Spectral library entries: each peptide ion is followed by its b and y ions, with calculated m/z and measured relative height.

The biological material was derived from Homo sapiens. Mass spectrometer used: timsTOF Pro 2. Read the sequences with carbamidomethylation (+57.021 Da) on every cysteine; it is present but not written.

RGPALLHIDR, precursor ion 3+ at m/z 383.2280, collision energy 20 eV
383.732 999 "y6(2+)";
540.289 616 "y4";
311.183 587 "b3";
467.777 521 "y8(2+)";
837.494 470 "y7";
653.373 427 "y5";
495.304 364 "b5";
496.288 346 "y9(2+)";
382.220 326 "b4";
766.457 300 "y6";
327.190 169 "y5(2+)"

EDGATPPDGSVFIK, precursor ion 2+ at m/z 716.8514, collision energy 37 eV
959.520 999 "y9";
506.334 390 "y4";
474.183 373 "b5";
650.387 318 "y6";
571.236 298 "b6";
373.135 287 "b4";
1060.567 229 "y10";
1131.604 188 "y11";
862.467 181 "y8";
765.414 130 "y7"

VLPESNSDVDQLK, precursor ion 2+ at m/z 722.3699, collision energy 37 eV
918.453 999 "y8";
804.410 738 "y7";
717.378 690 "y6";
1231.580 658 "y11";
602.351 642 "y5";
1005.485 523 "y9";
1134.527 491 "y10"

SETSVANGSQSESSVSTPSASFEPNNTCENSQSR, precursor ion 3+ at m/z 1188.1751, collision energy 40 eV
653.776 999 "y11(2+)";
1149.998 677 "y21(2+)";
962.908 563 "y17(2+)";
870.866 504 "y15(2+)";
1435.587 504 "y12";
1013.432 491 "y18(2+)";
689.310 428 "b7";
835.347 411 "y14(2+)";
1193.514 402 "y22(2+)";
880.358 398 "y7";
1048.454 390 "b11";
1638.709 356 "b17";
575.267 351 "b6";
504.230 343 "b5";
591.284 343 "y5";
961.422 334 "b10";
981.405 292 "y8";
1365.581 275 "y25(2+)";
720.327 267 "y6";
1056.948 262 "y19(2+)";
1537.661 241 "b16";
1306.544 224 "y11";
1095.448 165 "y9";
1450.629 165 "b15";
477.242 38 "y4"

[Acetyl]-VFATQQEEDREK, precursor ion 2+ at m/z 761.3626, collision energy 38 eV
805.369 999 "y6";
276.155 647 "y2";
933.427 590 "y7";
846.399 477 "b7";
461.239 426 "b4";
676.326 346 "y5";
1061.486 335 "y8";
717.357 193 "b6"

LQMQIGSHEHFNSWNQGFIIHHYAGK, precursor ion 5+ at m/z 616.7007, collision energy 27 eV
755.349 999 "b13(2+)";
581.277 663 "b10(2+)";
413.222 589 "y7(2+)";
373.190 586 "b3";
469.764 546 "y8(2+)";
575.294 543 "y5";
785.899 501 "y13(2+)";
825.437 487 "y7";
712.353 464 "y6";
571.809 450 "y10(2+)";
635.838 447 "y11(2+)";
1071.484 387 "b18(2+)";
692.860 384 "y12(2+)";
242.150 376 "b2";
829.415 353 "y14(2+)";
614.333 344 "b5";
711.833 341 "b12(2+)";
886.437 319 "y15(2+)";
543.298 316 "y9(2+)";
1085.589 256 "y9";
997.950 242 "b17(2+)";
501.249 216 "b4";
938.521 202 "y8";
1161.547 151 "b10"

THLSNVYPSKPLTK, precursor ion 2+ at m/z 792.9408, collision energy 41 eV
553.273 999 "b5";
770.477 624 "y7";
933.540 597 "y8";
652.341 486 "b6";
458.297 270 "y4";
673.424 166 "y6"

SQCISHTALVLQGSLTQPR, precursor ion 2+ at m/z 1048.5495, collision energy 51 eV
713.304 999 "b6";
814.351 999 "b7";
999.558 999 "y9";
701.394 929 "y6";
376.129 841 "b3";
886.474 754 "y8";
1607.886 605 "y15";
1097.541 561 "b10";
998.472 482 "b9";
576.245 342 "b5";
1383.795 333 "y13"

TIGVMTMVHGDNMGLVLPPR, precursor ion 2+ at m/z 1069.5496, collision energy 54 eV
833.426 999 "b8";
272.160 923 "b3";
581.377 892 "y5";
1168.614 717 "y11";
1305.673 709 "y12";
369.224 648 "y3";
996.566 633 "y9";
482.309 610 "y4";
734.358 587 "b7";
751.482 412 "y7";
882.523 381 "y8"

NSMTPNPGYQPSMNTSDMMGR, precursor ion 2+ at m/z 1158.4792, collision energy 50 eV
333.123 999 "b3";
645.266 785 "b6";
696.280 687 "y6";
1226.496 678 "y11";
434.170 624 "b4";
962.404 624 "b9";
1090.462 312 "b10"

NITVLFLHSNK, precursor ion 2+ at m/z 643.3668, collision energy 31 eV
228.134 999 "b2";
957.552 530 "y8";
745.399 493 "y6";
485.247 473 "y4";
1139.621 336 "b10";
858.483 311 "y7";
598.331 307 "y5";
541.334 279 "b5";
1058.599 243 "y9"

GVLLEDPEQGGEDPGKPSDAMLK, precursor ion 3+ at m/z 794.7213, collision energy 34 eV
878.415 999 "y17(2+)";
1056.991 845 "y20(2+)";
627.335 664 "b6";
1000.449 640 "y19(2+)";
935.928 610 "y18(2+)";
761.386 600 "y7";
1043.555 577 "y10";
522.281 533 "y10(2+)";
445.244 473 "y8(2+)";
462.274 473 "y4";
1287.625 456 "y12";
1113.533 396 "y21(2+)";
903.431 379 "b18(2+)";
701.338 355 "y14(2+)";
383.265 349 "b4";
765.367 315 "y15(2+)";
577.301 285 "y5";
270.181 248 "b3";
391.237 225 "y3";
1118.526 218 "b22(2+)";
981.489 211 "b9";
724.388 201 "b7";
512.308 161 "b5";
579.795 117 "y11(2+)";
1401.668 111 "y14"

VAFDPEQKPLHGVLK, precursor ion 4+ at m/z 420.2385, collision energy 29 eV
1019.636 999 "y9";
623.369 918 "y11(2+)";
763.482 855 "y7";
416.287 716 "y4";
891.577 484 "y8";
553.346 446 "y5";
666.430 440 "y6";
359.265 427 "y3";
1148.679 308 "y10"